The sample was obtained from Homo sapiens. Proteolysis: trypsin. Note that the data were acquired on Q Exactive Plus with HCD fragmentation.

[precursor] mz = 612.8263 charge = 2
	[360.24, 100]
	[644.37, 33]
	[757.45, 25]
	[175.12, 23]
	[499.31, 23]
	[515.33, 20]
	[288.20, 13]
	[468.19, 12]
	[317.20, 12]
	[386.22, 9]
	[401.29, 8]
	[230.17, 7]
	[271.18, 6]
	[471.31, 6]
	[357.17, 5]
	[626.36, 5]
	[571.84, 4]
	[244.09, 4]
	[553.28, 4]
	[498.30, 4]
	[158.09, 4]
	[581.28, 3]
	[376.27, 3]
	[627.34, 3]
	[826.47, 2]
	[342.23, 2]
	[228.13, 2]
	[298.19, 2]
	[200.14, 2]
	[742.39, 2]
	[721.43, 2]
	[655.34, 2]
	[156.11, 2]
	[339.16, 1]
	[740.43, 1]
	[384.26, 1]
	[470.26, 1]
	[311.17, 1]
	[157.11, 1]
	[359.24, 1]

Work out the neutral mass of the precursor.
A neutral mass of 1223.638 Da follows from (m/z − 1.00728) × 2.

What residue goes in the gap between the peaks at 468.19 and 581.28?
Peak-to-peak difference 113.09; matches leucine or isoleucine (L/I), residue mass 113.08.

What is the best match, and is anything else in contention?
1. (tmt)-SC(triox)IENILR (probable)

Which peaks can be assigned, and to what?
- 157.11: y1-H2O
- 158.09: y1-NH3
- 175.12: y1
- 200.14: NI-CO internal
- 228.13: NI internal
- 230.17: tag ion
- 244.09: EN internal
- 271.18: y2-NH3
- 288.20: y2
- 317.20: b1
- 339.16: IEN-H2O internal
- 357.17: IEN internal
- 384.26: y3-NH3
- 401.29: y3
- 468.19: b2
- 470.26: IENI internal
- 498.30: y4-NH3
- 515.33: y4
- 553.28: a3
- 581.28: b3
- 626.36: y5-H2O
- 627.34: y5-NH3
- 644.37: y5
- 740.43: y6-NH3
- 757.45: y6

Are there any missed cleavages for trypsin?
No.